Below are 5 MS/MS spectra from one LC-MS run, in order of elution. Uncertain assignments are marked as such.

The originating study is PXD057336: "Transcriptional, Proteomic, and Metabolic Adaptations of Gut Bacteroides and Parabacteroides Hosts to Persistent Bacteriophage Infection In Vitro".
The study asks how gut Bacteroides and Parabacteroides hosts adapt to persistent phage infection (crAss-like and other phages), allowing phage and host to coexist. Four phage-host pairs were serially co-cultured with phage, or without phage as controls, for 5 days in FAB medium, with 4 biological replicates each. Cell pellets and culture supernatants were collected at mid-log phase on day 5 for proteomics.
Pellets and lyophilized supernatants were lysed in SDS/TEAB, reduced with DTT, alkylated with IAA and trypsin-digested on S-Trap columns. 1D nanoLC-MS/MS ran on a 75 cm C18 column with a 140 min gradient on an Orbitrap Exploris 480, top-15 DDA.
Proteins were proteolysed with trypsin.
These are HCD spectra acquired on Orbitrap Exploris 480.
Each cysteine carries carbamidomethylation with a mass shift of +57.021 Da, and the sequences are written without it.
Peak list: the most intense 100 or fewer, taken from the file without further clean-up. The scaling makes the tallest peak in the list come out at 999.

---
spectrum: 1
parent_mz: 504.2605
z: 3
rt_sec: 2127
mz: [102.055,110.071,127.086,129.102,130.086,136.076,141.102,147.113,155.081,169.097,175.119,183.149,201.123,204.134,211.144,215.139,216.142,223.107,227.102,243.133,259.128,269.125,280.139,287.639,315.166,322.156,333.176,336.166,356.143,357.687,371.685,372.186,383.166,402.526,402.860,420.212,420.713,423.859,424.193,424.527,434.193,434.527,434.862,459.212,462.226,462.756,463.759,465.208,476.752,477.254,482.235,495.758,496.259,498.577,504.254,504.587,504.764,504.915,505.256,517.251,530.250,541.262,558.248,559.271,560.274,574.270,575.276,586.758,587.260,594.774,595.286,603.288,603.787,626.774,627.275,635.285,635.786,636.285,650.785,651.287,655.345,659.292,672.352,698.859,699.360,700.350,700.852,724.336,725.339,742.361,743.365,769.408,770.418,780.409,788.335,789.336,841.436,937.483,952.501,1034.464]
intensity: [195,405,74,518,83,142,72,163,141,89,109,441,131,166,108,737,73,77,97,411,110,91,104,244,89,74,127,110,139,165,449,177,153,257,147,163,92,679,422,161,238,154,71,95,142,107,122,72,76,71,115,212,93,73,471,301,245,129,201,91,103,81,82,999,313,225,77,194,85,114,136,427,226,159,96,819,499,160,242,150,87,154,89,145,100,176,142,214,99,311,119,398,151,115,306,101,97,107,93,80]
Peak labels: imm. E at 102.055, imm. H at 110.071, y(1)-H2O at 129.102, y(1)-NH3 at 130.086, y(1) at 147.113, b(2)-NH3 at 169.097, y(2) at 204.134, b(5)++ at 259.128, y(5)++ at 280.139, b(6)++ at 287.639, y(3)-H2O at 315.166, y(3) at 333.176, b(7)++ at 336.166, int. PEE at 356.143, b(8)++ at 371.685, b(8)++ M+1 at 372.186, b(9)++ at 420.212, b(9)++ M+1 at 420.713, b(10)++ at 476.752, b(10)++ M+1 at 477.254, b(5) at 517.251, y(5)-H2O at 541.262, y(5) at 559.271, y(5) M+1 at 560.274, b(6) at 574.270, b(6) M+1 at 575.276, y(6) at 672.352, b(8) at 742.361, b(8) M+1 at 743.365, y(7) at 769.408, y(7) M+1 at 770.418, b(10) at 952.501
Sequence: KGPN[Ammonia-loss]HGPAPIPEEGK
Conf.: 0.65
Observed mass: 1509.760 Da

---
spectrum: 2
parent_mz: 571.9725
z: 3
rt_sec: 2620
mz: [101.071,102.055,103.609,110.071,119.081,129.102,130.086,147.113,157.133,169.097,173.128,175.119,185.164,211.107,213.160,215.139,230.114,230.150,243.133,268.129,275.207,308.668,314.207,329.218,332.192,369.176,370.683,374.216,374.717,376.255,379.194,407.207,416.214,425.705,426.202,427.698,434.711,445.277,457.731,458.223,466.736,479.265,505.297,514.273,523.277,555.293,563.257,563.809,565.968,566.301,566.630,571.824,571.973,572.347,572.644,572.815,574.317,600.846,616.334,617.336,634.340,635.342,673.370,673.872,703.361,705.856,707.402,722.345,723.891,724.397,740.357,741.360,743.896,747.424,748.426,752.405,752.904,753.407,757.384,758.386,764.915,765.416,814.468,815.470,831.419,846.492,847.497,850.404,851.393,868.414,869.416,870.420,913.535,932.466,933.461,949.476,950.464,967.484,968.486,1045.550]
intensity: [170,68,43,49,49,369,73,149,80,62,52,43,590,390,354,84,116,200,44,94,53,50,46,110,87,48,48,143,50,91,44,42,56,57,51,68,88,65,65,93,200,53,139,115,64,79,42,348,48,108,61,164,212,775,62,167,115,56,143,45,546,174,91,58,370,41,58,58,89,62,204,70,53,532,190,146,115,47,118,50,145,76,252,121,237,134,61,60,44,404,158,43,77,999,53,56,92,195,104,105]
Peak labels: imm. Q at 101.071, imm. E at 102.055, y(1)-H2O at 129.102, y(1)-NH3 at 130.086, y(1) at 147.113, int. VI-CO at 185.164, b(2) at 211.107, int. VI at 213.160, int. IE-CO at 215.139, int. TK at 230.150, int. IE at 243.133, b(3) at 268.129, y(2) at 275.207, y(5)-H2O++ at 308.668, b(4) at 369.176, b(7)++ at 370.683, y(6)++ at 374.216, y(6)++ M+1 at 374.717, y(3) at 376.255, b(8)-H2O++ at 425.705, b(8)-H2O++ M+1 at 426.202, b(8)++ at 434.711, y(8)-NH3++ at 479.265, y(4) at 505.297, precursor-H2O+++ at 565.968, precursor-NH3+++ at 566.301, precursor+++ at 571.973, y(5)-H2O at 616.334, y(5)-H2O M+1 at 617.336, y(5) at 634.340, y(5) M+1 at 635.342, y(11)++ at 673.370, y(11)++ M+1 at 673.872, b(7)-H2O at 722.345, y(12)++ at 723.891, y(12)++ M+1 at 724.397, b(7) at 740.357, b(7) M+1 at 741.360, y(13)-NH3++ at 743.896, y(6) at 747.424, y(6) M+1 at 748.426, y(13)++ at 752.405, y(13)++ M+1 at 752.904, y(13)++ M+2 at 753.407, y(7) at 846.492, y(7) M+1 at 847.497, b(8)-H2O at 850.404, b(8)-NH3 at 851.393, b(8) at 868.414, b(8) M+1 at 869.416, b(8) M+2 at 870.420, b(9)-H2O at 949.476, b(9)-NH3 at 950.464, b(9) at 967.484, b(9) M+1 at 968.486
Sequence: LN[Ammonia-loss]GTNKEQVIEETKK
Conf.: 0.75
Observed mass: 1712.896 Da

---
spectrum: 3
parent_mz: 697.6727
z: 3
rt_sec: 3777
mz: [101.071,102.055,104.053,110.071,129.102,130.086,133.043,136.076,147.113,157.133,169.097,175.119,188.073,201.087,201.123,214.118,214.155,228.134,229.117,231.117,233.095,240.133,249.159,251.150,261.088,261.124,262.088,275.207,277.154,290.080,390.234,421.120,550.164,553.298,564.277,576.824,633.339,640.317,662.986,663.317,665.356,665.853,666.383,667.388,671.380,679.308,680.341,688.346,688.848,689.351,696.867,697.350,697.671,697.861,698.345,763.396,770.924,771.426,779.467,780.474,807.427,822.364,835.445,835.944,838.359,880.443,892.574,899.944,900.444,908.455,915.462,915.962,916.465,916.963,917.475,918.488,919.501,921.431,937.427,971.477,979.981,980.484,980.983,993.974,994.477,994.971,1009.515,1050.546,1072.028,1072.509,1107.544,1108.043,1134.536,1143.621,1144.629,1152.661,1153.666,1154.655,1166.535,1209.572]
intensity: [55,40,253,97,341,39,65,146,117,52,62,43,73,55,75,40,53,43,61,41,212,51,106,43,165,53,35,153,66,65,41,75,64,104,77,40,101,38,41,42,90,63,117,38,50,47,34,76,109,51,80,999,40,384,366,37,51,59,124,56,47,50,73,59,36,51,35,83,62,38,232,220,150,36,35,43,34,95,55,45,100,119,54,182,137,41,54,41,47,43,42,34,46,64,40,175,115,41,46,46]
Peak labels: imm. E at 102.055, imm. M at 104.053, y(1)-H2O at 129.102, y(1)-NH3 at 130.086, imm. C(cam) at 133.043, imm. Y at 136.076, y(1) at 147.113, a(2) at 233.095, b(2) at 261.088, y(2) at 275.207, y(4)++ at 277.154, y(3) at 390.234, b(3) at 421.120, b(4) at 550.164, y(4) at 553.298, y(5) at 666.383, y(5) M+1 at 667.388, y(12)++ at 770.924, y(12)++ M+1 at 771.426, y(6) at 779.467, y(6) M+1 at 780.474, y(13)++ at 835.445, y(13)++ M+1 at 835.944, y(14)++ at 915.462, y(14)++ M+1 at 915.962, y(14)++ M+2 at 916.465, y(14)++ M+3 at 916.963, y(15)-NH3++ at 971.477, y(15)++ at 979.981, y(15)++ M+1 at 980.484, y(15)++ M+2 at 980.983, y(9) at 1152.661, y(9) M+1 at 1153.666
Sequence: MECEMEKPYILIYDKK with an M+1 precursor
Conf.: 0.99
Modifications: only the fixed ones; Explained intensity: 41%; Observed mass: 2089.996 Da (M+1 peak)

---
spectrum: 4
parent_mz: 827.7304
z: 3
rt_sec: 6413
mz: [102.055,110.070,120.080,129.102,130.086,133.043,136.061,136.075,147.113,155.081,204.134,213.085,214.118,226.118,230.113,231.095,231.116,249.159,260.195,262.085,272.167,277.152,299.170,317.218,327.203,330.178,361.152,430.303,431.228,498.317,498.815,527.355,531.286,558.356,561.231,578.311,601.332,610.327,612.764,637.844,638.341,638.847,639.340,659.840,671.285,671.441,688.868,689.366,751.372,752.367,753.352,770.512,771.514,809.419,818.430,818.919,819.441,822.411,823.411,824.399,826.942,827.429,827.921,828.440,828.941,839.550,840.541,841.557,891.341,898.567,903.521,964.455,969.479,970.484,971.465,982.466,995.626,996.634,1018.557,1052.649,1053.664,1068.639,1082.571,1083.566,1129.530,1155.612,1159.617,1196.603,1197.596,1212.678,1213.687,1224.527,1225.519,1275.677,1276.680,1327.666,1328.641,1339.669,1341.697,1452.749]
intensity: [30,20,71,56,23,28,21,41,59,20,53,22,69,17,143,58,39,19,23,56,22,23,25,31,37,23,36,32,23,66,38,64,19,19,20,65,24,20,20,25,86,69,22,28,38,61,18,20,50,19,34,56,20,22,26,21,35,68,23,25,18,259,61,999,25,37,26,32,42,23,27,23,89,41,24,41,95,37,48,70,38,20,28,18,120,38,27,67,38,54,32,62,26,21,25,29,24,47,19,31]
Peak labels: imm. E at 102.055, imm. F at 120.080, y(1)-H2O at 129.102, y(1)-NH3 at 130.086, imm. C(cam) at 133.043, y(1) at 147.113, int. PGA at 226.118, int. GAT at 230.113, int. GAT M+1 at 231.116, y(2) at 260.195, b(2) at 262.085, int. LQG at 299.170, b(3) at 361.152, y(4) at 430.303, y(10)++ at 498.317, y(10)++ M+1 at 498.815, y(5) at 558.356, y(6) at 671.441, y(7) at 770.512, y(7) M+1 at 771.514, y(8) at 841.557, b(9) at 891.341, y(9) at 898.567, y(10) at 995.626, y(10) M+1 at 996.634, y(11) at 1052.649, y(12) at 1212.678, y(12) M+1 at 1213.687, y(13) at 1341.697
Sequence: NM[Oxidation]VADGATDFTECGPGAVLQGLIK with an M+1 precursor
Conf.: 0.99
Modifications: oxidation on M2; Explained intensity: 26%; Observed mass: 2480.169 Da (M+1 peak)

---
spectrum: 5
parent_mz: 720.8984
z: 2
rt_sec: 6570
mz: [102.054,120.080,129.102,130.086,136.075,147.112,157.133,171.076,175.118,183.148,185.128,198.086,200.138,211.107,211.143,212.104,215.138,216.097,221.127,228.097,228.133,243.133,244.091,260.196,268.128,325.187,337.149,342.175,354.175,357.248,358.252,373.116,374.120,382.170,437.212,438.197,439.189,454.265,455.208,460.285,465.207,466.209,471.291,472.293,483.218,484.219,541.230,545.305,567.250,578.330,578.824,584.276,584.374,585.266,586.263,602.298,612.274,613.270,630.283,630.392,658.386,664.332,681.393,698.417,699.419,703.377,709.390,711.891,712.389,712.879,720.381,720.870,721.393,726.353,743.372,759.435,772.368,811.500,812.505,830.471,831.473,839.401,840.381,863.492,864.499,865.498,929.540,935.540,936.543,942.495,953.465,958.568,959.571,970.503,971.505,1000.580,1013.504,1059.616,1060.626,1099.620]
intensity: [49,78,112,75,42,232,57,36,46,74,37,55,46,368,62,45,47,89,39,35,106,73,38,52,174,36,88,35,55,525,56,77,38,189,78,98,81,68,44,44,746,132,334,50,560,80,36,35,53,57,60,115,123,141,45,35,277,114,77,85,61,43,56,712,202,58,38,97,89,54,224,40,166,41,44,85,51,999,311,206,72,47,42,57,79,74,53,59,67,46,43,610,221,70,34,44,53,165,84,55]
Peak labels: imm. F at 120.080, y(1)-H2O at 129.102, y(1)-NH3 at 130.086, y(1) at 147.112, int. PI-CO at 183.148, int. NT-H2O at 198.086, int. IN-CO at 200.138, b(2) at 211.107, int. PI at 211.143, int. NP at 212.104, int. NT at 216.097, int. IN at 228.133, y(2) at 260.196, b(3) at 268.128, int. INP at 325.187, int. NIN at 342.175, a(4) at 354.175, y(3) at 357.248, y(3) M+1 at 358.252, b(4) at 382.170, y(4)-NH3 at 454.265, b(5)-H2O at 465.207, b(5)-H2O M+1 at 466.209, y(4) at 471.291, y(4) M+1 at 472.293, b(5) at 483.218, b(5) M+1 at 484.219, y(10)-H2O++ at 578.330, y(10)-NH3++ at 578.824, y(5) at 584.374, b(6)-H2O at 612.274, b(6) at 630.283, y(6)-NH3 at 681.393, y(6) at 698.417, y(6) M+1 at 699.419, precursor-H2O++ at 711.891, precursor-H2O++ M+1 at 712.389, b(7) at 743.372, y(7) at 811.500, y(7) M+1 at 812.505, b(8)-H2O at 839.401, b(8)-NH3 at 840.381, a(9) at 942.495, b(9)-NH3 at 953.465, y(8) at 958.568, y(8) M+1 at 959.571, b(9) at 970.503, b(9) M+1 at 971.505, y(9) at 1059.616, y(9) M+1 at 1060.626
Sequence: IN[Ammonia-loss]GNTFININPIK
Conf.: 0.65
Close rivals: INGN[Ammonia-loss]TFININPIK (prob. 0.05)
The peaks do not settle the modification site.
Observed mass: 1439.782 Da